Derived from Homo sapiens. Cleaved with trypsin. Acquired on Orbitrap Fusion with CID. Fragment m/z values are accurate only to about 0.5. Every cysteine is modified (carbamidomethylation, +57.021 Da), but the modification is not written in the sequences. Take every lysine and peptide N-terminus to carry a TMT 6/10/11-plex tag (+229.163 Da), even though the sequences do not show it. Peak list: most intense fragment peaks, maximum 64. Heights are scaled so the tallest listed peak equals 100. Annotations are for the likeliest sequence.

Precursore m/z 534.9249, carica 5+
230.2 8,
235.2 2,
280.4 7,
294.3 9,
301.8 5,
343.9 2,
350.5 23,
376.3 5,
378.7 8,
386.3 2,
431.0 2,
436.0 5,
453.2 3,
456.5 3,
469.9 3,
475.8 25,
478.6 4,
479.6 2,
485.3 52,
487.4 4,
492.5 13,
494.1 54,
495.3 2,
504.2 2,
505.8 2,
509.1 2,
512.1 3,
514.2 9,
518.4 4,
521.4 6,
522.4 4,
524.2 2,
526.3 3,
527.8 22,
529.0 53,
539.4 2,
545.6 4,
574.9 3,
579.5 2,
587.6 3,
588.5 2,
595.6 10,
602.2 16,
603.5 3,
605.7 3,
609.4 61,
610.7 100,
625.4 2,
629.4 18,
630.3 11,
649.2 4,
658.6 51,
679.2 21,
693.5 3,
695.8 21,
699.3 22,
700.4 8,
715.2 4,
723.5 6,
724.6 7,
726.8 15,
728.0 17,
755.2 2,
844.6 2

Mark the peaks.
376.3,y1 +K
602.2,y3 +PE
699.3,y4 +P
350.5,y4²⁺
529.0,y5²⁺ +K
610.7,y6²⁺ +Y
679.2,y7²⁺ +H
844.6,y10²⁺ +AYP
695.8,y13³⁺ +PWL
587.6,b1 +K
294.3,b1²⁺
492.5,b4²⁺ +PWL
527.8,b5²⁺ +A
609.4,b6²⁺ +Y
726.8,b8²⁺ +PH
487.4,y2-H2O
700.4,y4 M+1

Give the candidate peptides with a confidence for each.
KPWLAYPHYKPPEK
Probability: 99%
Also possible: none in contention